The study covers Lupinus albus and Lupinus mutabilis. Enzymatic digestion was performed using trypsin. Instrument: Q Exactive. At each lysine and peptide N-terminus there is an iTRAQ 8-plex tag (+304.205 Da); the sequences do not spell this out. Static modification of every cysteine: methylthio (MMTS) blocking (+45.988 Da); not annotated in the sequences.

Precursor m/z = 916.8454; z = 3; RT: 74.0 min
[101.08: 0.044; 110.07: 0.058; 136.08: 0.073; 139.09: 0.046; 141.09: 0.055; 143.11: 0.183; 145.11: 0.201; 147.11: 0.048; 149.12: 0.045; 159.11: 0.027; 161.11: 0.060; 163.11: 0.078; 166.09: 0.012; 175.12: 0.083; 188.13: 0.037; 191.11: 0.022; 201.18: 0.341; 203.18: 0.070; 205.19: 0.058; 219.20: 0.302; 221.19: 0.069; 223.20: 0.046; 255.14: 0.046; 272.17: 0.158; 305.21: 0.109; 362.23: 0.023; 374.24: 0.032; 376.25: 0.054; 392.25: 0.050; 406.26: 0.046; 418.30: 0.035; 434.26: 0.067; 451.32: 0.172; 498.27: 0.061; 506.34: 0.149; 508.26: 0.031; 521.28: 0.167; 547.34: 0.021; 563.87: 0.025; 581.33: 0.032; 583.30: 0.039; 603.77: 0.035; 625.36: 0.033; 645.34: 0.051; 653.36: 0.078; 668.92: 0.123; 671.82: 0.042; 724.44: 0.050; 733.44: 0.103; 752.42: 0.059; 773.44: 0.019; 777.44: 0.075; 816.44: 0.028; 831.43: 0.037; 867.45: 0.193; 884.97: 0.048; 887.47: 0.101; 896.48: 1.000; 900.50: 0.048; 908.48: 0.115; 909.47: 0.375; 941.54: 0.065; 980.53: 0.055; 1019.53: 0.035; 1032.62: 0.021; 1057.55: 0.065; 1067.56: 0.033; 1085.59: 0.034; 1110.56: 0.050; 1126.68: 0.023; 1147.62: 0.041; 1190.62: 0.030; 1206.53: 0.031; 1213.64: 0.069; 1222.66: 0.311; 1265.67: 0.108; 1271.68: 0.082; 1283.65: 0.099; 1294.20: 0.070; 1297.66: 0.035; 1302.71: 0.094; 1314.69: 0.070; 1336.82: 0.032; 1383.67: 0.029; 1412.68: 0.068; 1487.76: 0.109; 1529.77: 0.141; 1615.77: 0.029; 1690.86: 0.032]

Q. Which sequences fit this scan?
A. SGGFVDLSTDEPIDKQK
ID confidence: almost certain

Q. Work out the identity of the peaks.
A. 305.21 whole tag; 392.25 b1; 451.32 y1; 506.34 y3^2; 625.36 a4; 653.36 b4; 668.92 y6^2; 724.44 y7-H2O^2; 733.44 y7^2; 752.42 b5; 867.45 b6; 941.54 y11^2; 980.53 b7; 1067.56 b8; 1085.59 b15^2; 1283.65 b10; 1336.82 y6; 1412.68 b11

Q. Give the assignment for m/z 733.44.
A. m/z 733.44 is y7^2: the last 7 residues (EPIDKQK), charge 2+.

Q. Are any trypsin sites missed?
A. 1 left uncut: after K15.